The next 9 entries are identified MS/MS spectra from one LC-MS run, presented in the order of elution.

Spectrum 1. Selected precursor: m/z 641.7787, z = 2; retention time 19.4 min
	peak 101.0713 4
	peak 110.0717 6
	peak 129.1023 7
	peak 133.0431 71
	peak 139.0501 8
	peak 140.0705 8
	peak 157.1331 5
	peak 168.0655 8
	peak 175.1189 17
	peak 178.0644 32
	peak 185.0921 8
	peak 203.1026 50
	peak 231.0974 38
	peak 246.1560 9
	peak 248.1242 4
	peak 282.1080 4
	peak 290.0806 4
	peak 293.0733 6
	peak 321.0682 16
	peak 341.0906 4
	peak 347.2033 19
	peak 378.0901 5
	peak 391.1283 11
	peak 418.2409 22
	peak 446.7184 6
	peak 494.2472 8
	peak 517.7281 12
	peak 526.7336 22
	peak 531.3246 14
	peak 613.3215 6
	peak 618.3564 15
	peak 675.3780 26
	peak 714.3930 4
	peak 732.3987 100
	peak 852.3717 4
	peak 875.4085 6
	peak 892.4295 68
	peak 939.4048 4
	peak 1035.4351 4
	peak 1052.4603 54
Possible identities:
- TEC[Carbamidomethyl]C[Carbamidomethyl]GGSLATAR: confident, 99%
Elemental formula: C48H83N17O20S2
Precursor error: -1.0 ppm
Share of listed intensity explained: 83%
Assigned peaks:
	peak 101.0713 4 <none>
	peak 110.0717 6 <none>
	peak 129.1023 7 <none>
	peak 133.0431 71 <Imm-C(cam)>
	peak 139.0501 8 <none>
	peak 140.0705 8 <none>
	peak 157.1331 5 <none>
	peak 168.0655 8 <none>
	peak 175.1189 17 <y1>
	peak 178.0644 32 <none>
	peak 185.0921 8 <none>
	peak 203.1026 50 <a2>
	peak 231.0974 38 <b2>
	peak 246.1560 9 <y2>
	peak 248.1242 4 <none>
	peak 282.1080 4 <none>
	peak 290.0806 4 <int. EC[Carbamidomethyl]>
	peak 293.0733 6 <int. C[Carbamidomethyl]C[Carbamidomethyl]-CO>
	peak 321.0682 16 <int. C[Carbamidomethyl]C[Carbamidomethyl]>
	peak 341.0906 4 <none>
	peak 347.2033 19 <y3>
	peak 378.0901 5 <int. C[Carbamidomethyl]C[Carbamidomethyl]G>
	peak 391.1283 11 <b3>
	peak 418.2409 22 <y4>
	peak 446.7184 6 <y9²⁺>
	peak 494.2472 8 <none>
	peak 517.7281 12 <y10-H2O²⁺>
	peak 526.7336 22 <y10²⁺>
	peak 531.3246 14 <y5>
	peak 613.3215 6 <none>
	peak 618.3564 15 <y6>
	peak 675.3780 26 <y7>
	peak 714.3930 4 <y8-H2O>
	peak 732.3987 100 <y8>
	peak 852.3717 4 <none>
	peak 875.4085 6 <y9-NH3>
	peak 892.4295 68 <y9>
	peak 939.4048 4 <none>
	peak 1035.4351 4 <y10-NH3>
	peak 1052.4603 54 <y10>

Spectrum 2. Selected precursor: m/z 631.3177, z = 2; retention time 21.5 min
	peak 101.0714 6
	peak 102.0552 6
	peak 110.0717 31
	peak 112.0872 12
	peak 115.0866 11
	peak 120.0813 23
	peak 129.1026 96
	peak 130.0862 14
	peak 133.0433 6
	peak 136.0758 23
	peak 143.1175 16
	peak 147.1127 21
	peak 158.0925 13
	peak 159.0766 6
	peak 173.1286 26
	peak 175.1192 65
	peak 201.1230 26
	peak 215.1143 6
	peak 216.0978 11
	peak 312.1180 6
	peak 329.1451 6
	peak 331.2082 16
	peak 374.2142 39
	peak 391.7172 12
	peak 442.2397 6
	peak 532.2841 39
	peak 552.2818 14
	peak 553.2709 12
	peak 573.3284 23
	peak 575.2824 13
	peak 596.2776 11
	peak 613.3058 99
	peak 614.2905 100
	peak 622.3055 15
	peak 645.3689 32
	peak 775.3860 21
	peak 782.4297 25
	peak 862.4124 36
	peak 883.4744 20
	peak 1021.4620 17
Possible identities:
- SAGYTHLAAGSAR: confident, 99%
Elemental formula: C53H84N18O18
Precursor error: -0.2 ppm
Share of listed intensity explained: 32%
Assigned peaks:
	peak 101.0714 6 <none>
	peak 102.0552 6 <none>
	peak 110.0717 31 <Imm-H>
	peak 112.0872 12 <Imm-R-NH3>
	peak 115.0866 11 <none>
	peak 120.0813 23 <none>
	peak 129.1026 96 <none>
	peak 130.0862 14 <none>
	peak 133.0433 6 <none>
	peak 136.0758 23 <Imm-Y>
	peak 143.1175 16 <none>
	peak 147.1127 21 <none>
	peak 158.0925 13 <y1-NH3>
	peak 159.0766 6 <b2>
	peak 173.1286 26 <none>
	peak 175.1192 65 <y1>
	peak 201.1230 26 <none>
	peak 215.1143 6 <none>
	peak 216.0978 11 <b3>
	peak 312.1180 6 <none>
	peak 329.1451 6 <none>
	peak 331.2082 16 <none>
	peak 374.2142 39 <none>
	peak 391.7172 12 <y8²⁺>
	peak 442.2397 6 <y9²⁺>
	peak 532.2841 39 <y6>
	peak 552.2818 14 <y11²⁺>
	peak 553.2709 12 <none>
	peak 573.3284 23 <none>
	peak 575.2824 13 <none>
	peak 596.2776 11 <none>
	peak 613.3058 99 <none>
	peak 614.2905 100 <none>
	peak 622.3055 15 <none>
	peak 645.3689 32 <y7>
	peak 775.3860 21 <none>
	peak 782.4297 25 <y8>
	peak 862.4124 36 <none>
	peak 883.4744 20 <y9>
	peak 1021.4620 17 <none>

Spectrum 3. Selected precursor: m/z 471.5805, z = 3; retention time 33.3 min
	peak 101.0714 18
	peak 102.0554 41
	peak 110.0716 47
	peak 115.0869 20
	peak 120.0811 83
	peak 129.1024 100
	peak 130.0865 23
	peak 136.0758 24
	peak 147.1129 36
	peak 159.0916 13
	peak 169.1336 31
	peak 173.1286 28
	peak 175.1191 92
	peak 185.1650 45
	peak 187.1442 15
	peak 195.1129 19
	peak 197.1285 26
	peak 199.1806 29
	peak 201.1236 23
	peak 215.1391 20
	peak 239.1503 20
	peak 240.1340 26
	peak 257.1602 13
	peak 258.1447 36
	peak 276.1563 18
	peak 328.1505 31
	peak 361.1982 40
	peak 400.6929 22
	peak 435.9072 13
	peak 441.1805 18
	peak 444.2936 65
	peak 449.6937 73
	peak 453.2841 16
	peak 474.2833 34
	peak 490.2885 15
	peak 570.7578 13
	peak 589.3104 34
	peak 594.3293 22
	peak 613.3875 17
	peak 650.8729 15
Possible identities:
- KQPVENQDLWR: confident, 99%
Elemental formula: C62H97N19O19
Precursor error: -0.8 ppm
Share of listed intensity explained: 34%
Assigned peaks:
	peak 101.0714 18 <Imm-Q>
	peak 102.0554 41 <Imm-E>
	peak 110.0716 47 <none>
	peak 115.0869 20 <none>
	peak 120.0811 83 <b2-H2O²⁺>
	peak 129.1024 100 <none>
	peak 130.0865 23 <none>
	peak 136.0758 24 <none>
	peak 147.1129 36 <none>
	peak 159.0916 13 <Imm-W>
	peak 169.1336 31 <none>
	peak 173.1286 28 <none>
	peak 175.1191 92 <y1>
	peak 185.1650 45 <none>
	peak 187.1442 15 <none>
	peak 195.1129 19 <none>
	peak 197.1285 26 <none>
	peak 199.1806 29 <none>
	peak 201.1236 23 <none>
	peak 215.1391 20 <none>
	peak 239.1503 20 <b2-H2O>
	peak 240.1340 26 <b2-NH3>
	peak 257.1602 13 <b2>
	peak 258.1447 36 <none>
	peak 276.1563 18 <none>
	peak 328.1505 31 <none>
	peak 361.1982 40 <y2>
	peak 400.6929 22 <none>
	peak 435.9072 13 <none>
	peak 441.1805 18 <none>
	peak 444.2936 65 <none>
	peak 449.6937 73 <none>
	peak 453.2841 16 <b4>
	peak 474.2833 34 <y3>
	peak 490.2885 15 <none>
	peak 570.7578 13 <none>
	peak 589.3104 34 <y4>
	peak 594.3293 22 <none>
	peak 613.3875 17 <none>
	peak 650.8729 15 <none>

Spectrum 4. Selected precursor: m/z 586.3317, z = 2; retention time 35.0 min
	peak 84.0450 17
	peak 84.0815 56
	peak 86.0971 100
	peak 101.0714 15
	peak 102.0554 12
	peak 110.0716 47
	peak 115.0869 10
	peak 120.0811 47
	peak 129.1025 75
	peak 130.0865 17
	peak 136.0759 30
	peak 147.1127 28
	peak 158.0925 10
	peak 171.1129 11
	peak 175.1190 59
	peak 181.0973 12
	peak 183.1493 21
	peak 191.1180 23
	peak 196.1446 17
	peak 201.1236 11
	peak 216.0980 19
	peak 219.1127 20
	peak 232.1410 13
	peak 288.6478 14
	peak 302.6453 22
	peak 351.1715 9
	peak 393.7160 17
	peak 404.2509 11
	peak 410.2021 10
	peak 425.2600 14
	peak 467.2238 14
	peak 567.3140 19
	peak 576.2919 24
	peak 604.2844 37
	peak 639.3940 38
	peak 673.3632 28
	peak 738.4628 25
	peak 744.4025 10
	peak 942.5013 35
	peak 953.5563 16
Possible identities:
- FASQVTIIHR: confident, 99%
Elemental formula: C53H86N16O14
Precursor error: -1.8 ppm
Share of listed intensity explained: 43%
Assigned peaks:
	peak 84.0450 17 <Imm-Q-NH3>
	peak 84.0815 56 <none>
	peak 86.0971 100 <Imm-L/I>
	peak 101.0714 15 <Imm-Q>
	peak 102.0554 12 <none>
	peak 110.0716 47 <Imm-H>
	peak 115.0869 10 <none>
	peak 120.0811 47 <Imm-F>
	peak 129.1025 75 <none>
	peak 130.0865 17 <none>
	peak 136.0759 30 <none>
	peak 147.1127 28 <none>
	peak 158.0925 10 <y1-NH3>
	peak 171.1129 11 <none>
	peak 175.1190 59 <y1>
	peak 181.0973 12 <none>
	peak 183.1493 21 <none>
	peak 191.1180 23 <a2>
	peak 196.1446 17 <none>
	peak 201.1236 11 <none>
	peak 216.0980 19 <none>
	peak 219.1127 20 <b2>
	peak 232.1410 13 <none>
	peak 288.6478 14 <none>
	peak 302.6453 22 <none>
	peak 351.1715 9 <none>
	peak 393.7160 17 <none>
	peak 404.2509 11 <none>
	peak 410.2021 10 <none>
	peak 425.2600 14 <y3>
	peak 467.2238 14 <none>
	peak 567.3140 19 <none>
	peak 576.2919 24 <none>
	peak 604.2844 37 <none>
	peak 639.3940 38 <y5>
	peak 673.3632 28 <none>
	peak 738.4628 25 <y6>
	peak 744.4025 10 <none>
	peak 942.5013 35 <none>
	peak 953.5563 16 <y8>

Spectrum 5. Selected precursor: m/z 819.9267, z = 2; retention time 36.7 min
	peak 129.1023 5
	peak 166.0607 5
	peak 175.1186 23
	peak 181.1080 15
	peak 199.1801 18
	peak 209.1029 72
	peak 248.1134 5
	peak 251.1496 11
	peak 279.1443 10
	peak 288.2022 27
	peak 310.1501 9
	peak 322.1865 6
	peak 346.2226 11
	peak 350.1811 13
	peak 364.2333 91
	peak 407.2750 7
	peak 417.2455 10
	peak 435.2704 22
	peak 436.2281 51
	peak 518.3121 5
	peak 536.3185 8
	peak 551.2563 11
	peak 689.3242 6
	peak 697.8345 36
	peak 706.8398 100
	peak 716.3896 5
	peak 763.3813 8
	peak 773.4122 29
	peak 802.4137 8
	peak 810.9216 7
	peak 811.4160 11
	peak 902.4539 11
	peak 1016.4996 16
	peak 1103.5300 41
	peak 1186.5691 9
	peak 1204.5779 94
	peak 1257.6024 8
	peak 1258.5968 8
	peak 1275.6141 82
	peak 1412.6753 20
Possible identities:
- IIHATSNEGGLEELR: confident, 99%
Elemental formula: C69H115N21O25
Precursor error: +0.9 ppm
Share of listed intensity explained: 88%
Assigned peaks:
	peak 129.1023 5 <none>
	peak 166.0607 5 <none>
	peak 175.1186 23 <y1>
	peak 181.1080 15 <int. HA-CO>
	peak 199.1801 18 <a2>
	peak 209.1029 72 <int. HA>
	peak 248.1134 5 <none>
	peak 251.1496 11 <int. IH>
	peak 279.1443 10 <none>
	peak 288.2022 27 <y2>
	peak 310.1501 9 <int. HAT>
	peak 322.1865 6 <int. IHA>
	peak 346.2226 11 <b3-H2O>
	peak 350.1811 13 <none>
	peak 364.2333 91 <b3>
	peak 407.2750 7 <a4>
	peak 417.2455 10 <y3>
	peak 435.2704 22 <b4>
	peak 436.2281 51 <none>
	peak 518.3121 5 <b5-H2O>
	peak 536.3185 8 <b5>
	peak 551.2563 11 <none>
	peak 689.3242 6 <none>
	peak 697.8345 36 <y13-H2O²⁺>
	peak 706.8398 100 <y13²⁺>
	peak 716.3896 5 <y6>
	peak 763.3813 8 <y14²⁺>
	peak 773.4122 29 <y7>
	peak 802.4137 8 <none>
	peak 810.9216 7 <parent-H2O²⁺>
	peak 811.4160 11 <parent-NH3²⁺>
	peak 902.4539 11 <y8>
	peak 1016.4996 16 <y9>
	peak 1103.5300 41 <y10>
	peak 1186.5691 9 <y11-H2O>
	peak 1204.5779 94 <y11>
	peak 1257.6024 8 <y12-H2O>
	peak 1258.5968 8 <y12-NH3>
	peak 1275.6141 82 <y12>
	peak 1412.6753 20 <y13>

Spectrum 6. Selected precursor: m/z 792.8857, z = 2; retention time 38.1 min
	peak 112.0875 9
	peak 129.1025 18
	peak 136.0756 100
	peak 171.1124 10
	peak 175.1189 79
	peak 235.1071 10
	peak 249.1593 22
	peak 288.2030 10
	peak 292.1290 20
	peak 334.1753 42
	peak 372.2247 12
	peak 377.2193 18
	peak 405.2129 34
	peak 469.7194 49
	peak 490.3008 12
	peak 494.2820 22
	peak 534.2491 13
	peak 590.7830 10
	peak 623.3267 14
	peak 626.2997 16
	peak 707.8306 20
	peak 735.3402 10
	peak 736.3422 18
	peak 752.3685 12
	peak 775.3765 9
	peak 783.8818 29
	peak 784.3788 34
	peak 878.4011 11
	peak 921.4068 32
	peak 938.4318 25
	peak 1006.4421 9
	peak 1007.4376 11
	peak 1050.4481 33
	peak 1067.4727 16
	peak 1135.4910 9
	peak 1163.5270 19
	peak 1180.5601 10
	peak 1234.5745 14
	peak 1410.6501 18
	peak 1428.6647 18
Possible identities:
- LGYALEGEEEYRR: confident, 99%
Elemental formula: C69H105N19O24
Precursor error: -0.7 ppm
Share of listed intensity explained: 83%
Assigned peaks:
	peak 112.0875 9 <Imm-R-NH3>
	peak 129.1025 18 <none>
	peak 136.0756 100 <Imm-Y>
	peak 171.1124 10 <b2>
	peak 175.1189 79 <y1>
	peak 235.1071 10 <int. YA>
	peak 249.1593 22 <none>
	peak 288.2030 10 <none>
	peak 292.1290 20 <int. GYA>
	peak 334.1753 42 <b3>
	peak 372.2247 12 <none>
	peak 377.2193 18 <a4>
	peak 405.2129 34 <b4>
	peak 469.7194 49 <y7²⁺>
	peak 490.3008 12 <none>
	peak 494.2820 22 <y3>
	peak 534.2491 13 <none>
	peak 590.7830 10 <y9²⁺>
	peak 623.3267 14 <y4>
	peak 626.2997 16 <y10²⁺>
	peak 707.8306 20 <y11²⁺>
	peak 735.3402 10 <y5-NH3>
	peak 736.3422 18 <y12²⁺>
	peak 752.3685 12 <y5>
	peak 775.3765 9 <none>
	peak 783.8818 29 <parent-H2O²⁺>
	peak 784.3788 34 <parent-NH3²⁺>
	peak 878.4011 11 <none>
	peak 921.4068 32 <y7-NH3>
	peak 938.4318 25 <y7>
	peak 1006.4421 9 <none>
	peak 1007.4376 11 <none>
	peak 1050.4481 33 <y8-NH3>
	peak 1067.4727 16 <y8>
	peak 1135.4910 9 <none>
	peak 1163.5270 19 <y9-NH3>
	peak 1180.5601 10 <y9>
	peak 1234.5745 14 <y10-NH3>
	peak 1410.6501 18 <b12>
	peak 1428.6647 18 <none>

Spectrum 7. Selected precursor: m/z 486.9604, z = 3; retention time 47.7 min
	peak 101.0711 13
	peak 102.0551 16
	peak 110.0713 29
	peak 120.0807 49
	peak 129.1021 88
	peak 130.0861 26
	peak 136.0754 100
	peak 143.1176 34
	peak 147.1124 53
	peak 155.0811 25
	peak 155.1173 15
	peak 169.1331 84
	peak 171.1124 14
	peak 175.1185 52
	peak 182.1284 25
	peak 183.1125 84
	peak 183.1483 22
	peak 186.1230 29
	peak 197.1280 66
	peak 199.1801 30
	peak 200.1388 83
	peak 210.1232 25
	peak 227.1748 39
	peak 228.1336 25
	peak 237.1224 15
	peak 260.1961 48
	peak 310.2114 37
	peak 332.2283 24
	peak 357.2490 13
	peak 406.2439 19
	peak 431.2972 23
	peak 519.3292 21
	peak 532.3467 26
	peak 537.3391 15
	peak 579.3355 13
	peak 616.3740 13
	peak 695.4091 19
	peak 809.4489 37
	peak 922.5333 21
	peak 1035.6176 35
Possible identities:
- QVPVLINYTVGKK: confident, 99%
Elemental formula: C68H115N17O18
Precursor error: -0.8 ppm
Share of listed intensity explained: 68%
Assigned peaks:
	peak 101.0711 13 <a1>
	peak 102.0551 16 <none>
	peak 110.0713 29 <none>
	peak 120.0807 49 <none>
	peak 129.1021 88 <y1-H2O>
	peak 130.0861 26 <y1-NH3>
	peak 136.0754 100 <Imm-Y>
	peak 143.1176 34 <none>
	peak 147.1124 53 <y1>
	peak 155.0811 25 <none>
	peak 155.1173 15 <none>
	peak 169.1331 84 <int. VP-CO>
	peak 171.1124 14 <none>
	peak 175.1185 52 <none>
	peak 182.1284 25 <none>
	peak 183.1125 84 <none>
	peak 183.1483 22 <none>
	peak 186.1230 29 <int. GK>
	peak 197.1280 66 <int. VP>
	peak 199.1801 30 <int. LI-CO>
	peak 200.1388 83 <a2>
	peak 210.1232 25 <b2-H2O>
	peak 227.1748 39 <int. LI>
	peak 228.1336 25 <b2>
	peak 237.1224 15 <none>
	peak 260.1961 48 <none>
	peak 310.2114 37 <int. PVL>
	peak 332.2283 24 <y3>
	peak 357.2490 13 <none>
	peak 406.2439 19 <b4-H2O>
	peak 431.2972 23 <y4>
	peak 519.3292 21 <b5-H2O>
	peak 532.3467 26 <y5>
	peak 537.3391 15 <b5>
	peak 579.3355 13 <none>
	peak 616.3740 13 <y11²⁺>
	peak 695.4091 19 <y6>
	peak 809.4489 37 <y7>
	peak 922.5333 21 <y8>
	peak 1035.6176 35 <y9>

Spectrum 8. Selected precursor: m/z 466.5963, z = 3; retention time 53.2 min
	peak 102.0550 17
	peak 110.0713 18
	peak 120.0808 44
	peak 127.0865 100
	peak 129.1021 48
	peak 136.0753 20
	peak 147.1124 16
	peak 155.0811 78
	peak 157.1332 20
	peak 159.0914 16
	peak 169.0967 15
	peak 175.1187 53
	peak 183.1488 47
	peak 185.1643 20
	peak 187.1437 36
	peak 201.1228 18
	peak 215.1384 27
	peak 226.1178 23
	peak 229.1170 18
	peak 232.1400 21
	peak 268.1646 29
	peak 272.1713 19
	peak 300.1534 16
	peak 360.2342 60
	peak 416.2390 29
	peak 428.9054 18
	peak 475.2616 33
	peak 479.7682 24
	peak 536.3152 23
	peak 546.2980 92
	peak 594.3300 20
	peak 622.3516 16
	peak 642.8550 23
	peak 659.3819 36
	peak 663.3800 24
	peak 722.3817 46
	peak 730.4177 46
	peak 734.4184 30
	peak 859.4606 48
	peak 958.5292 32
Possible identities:
- GPATIVEAIADGRK: confident, 99%
Elemental formula: C60H104N18O20
Precursor error: -0.3 ppm
Share of listed intensity explained: 62%
Assigned peaks:
	peak 102.0550 17 <Imm-E>
	peak 110.0713 18 <none>
	peak 120.0808 44 <none>
	peak 127.0865 100 <a2>
	peak 129.1021 48 <y1-H2O>
	peak 136.0753 20 <none>
	peak 147.1124 16 <y1>
	peak 155.0811 78 <b2>
	peak 157.1332 20 <none>
	peak 159.0914 16 <none>
	peak 169.0967 15 <int. PA>
	peak 175.1187 53 <none>
	peak 183.1488 47 <none>
	peak 185.1643 20 <none>
	peak 187.1437 36 <int. TI-CO>
	peak 201.1228 18 <int. VE-CO>
	peak 215.1384 27 <int. TI>
	peak 226.1178 23 <b3>
	peak 229.1170 18 <int. VE>
	peak 232.1400 21 <none>
	peak 268.1646 29 <none>
	peak 272.1713 19 <none>
	peak 300.1534 16 <int. VEA>
	peak 360.2342 60 <y3>
	peak 416.2390 29 <none>
	peak 428.9054 18 <none>
	peak 475.2616 33 <y4>
	peak 479.7682 24 <y9²⁺>
	peak 536.3152 23 <y10²⁺>
	peak 546.2980 92 <y5>
	peak 594.3300 20 <none>
	peak 622.3516 16 <y12²⁺>
	peak 642.8550 23 <none>
	peak 659.3819 36 <y6>
	peak 663.3800 24 <none>
	peak 722.3817 46 <none>
	peak 730.4177 46 <y7>
	peak 734.4184 30 <none>
	peak 859.4606 48 <y8>
	peak 958.5292 32 <y9>

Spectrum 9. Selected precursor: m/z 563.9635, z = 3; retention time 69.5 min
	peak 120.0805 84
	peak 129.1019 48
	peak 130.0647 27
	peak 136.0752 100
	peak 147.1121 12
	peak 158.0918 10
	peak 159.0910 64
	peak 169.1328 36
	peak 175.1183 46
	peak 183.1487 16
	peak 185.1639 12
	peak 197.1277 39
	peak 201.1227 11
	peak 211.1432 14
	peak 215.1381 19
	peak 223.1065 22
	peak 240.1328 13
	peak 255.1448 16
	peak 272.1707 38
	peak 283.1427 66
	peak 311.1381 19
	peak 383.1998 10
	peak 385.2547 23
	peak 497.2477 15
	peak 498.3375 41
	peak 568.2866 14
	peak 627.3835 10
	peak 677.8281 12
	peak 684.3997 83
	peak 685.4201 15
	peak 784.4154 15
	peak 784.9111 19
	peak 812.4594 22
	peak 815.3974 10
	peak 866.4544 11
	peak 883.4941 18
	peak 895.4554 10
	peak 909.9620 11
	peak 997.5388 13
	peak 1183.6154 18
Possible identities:
- YFPVWNAQGELLPR: confident, 99%
Elemental formula: C81H116N20O20
Precursor error: +0.7 ppm
Share of listed intensity explained: 75%
Assigned peaks:
	peak 120.0805 84 <Imm-F>
	peak 129.1019 48 <none>
	peak 130.0647 27 <none>
	peak 136.0752 100 <Imm-Y>
	peak 147.1121 12 <none>
	peak 158.0918 10 <y1-NH3>
	peak 159.0910 64 <Imm-W>
	peak 169.1328 36 <int. PV-CO>
	peak 175.1183 46 <y1>
	peak 183.1487 16 <int. LP-CO>
	peak 185.1639 12 <none>
	peak 197.1277 39 <int. PV>
	peak 201.1227 11 <none>
	peak 211.1432 14 <int. LP>
	peak 215.1381 19 <none>
	peak 223.1065 22 <none>
	peak 240.1328 13 <none>
	peak 255.1448 16 <y2-NH3>
	peak 272.1707 38 <y2>
	peak 283.1427 66 <a2>
	peak 311.1381 19 <b2>
	peak 383.1998 10 <none>
	peak 385.2547 23 <y3>
	peak 497.2477 15 <int. PVWN>
	peak 498.3375 41 <y4>
	peak 568.2866 14 <int. PVWNA>
	peak 627.3835 10 <y5>
	peak 677.8281 12 <none>
	peak 684.3997 83 <y6>
	peak 685.4201 15 <none>
	peak 784.4154 15 <none>
	peak 784.9111 19 <none>
	peak 812.4594 22 <y7>
	peak 815.3974 10 <none>
	peak 866.4544 11 <none>
	peak 883.4941 18 <y8>
	peak 895.4554 10 <none>
	peak 909.9620 11 <none>
	peak 997.5388 13 <y9>
	peak 1183.6154 18 <y10>

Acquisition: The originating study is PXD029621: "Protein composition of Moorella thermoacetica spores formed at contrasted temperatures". Taxon: Moorella thermoacetica ATCC 39073. The study asks how sporulation temperature affects the structure and protein composition of Moorella thermoacetica spores. Spores were produced at the optimal (55 °C) or low-limit (45 °C) temperature, and total spore protein extracts were compared by label-free shotgun proteomics on three biological replicates per temperature. Protein cleavage by trypsin. Spectra were recorded on Exactive Plus using HCD fragmentation.